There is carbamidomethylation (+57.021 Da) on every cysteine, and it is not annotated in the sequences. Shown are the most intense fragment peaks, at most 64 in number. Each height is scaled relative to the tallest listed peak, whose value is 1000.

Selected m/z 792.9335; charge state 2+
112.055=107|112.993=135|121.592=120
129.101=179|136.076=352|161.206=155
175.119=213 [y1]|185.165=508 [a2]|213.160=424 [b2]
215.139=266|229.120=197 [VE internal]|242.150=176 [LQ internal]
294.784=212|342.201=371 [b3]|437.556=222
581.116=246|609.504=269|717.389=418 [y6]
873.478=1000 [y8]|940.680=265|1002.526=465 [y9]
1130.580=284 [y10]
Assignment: LVELQEGVSLDQVR (0.99)
Mods: none; Formula: C68H117N19O24; Monoisotopic mass: 1583.8519 Da; Error: +0.4 ppm; Intensity explained: 62%; Backbone bonds with an ion: 7 of 13; Residues the ladder does not order: L1-V2, G7-V8, S9-V13

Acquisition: Sample conditions: organism: Helicobacter pylori. The proteins had been digested by trypsin.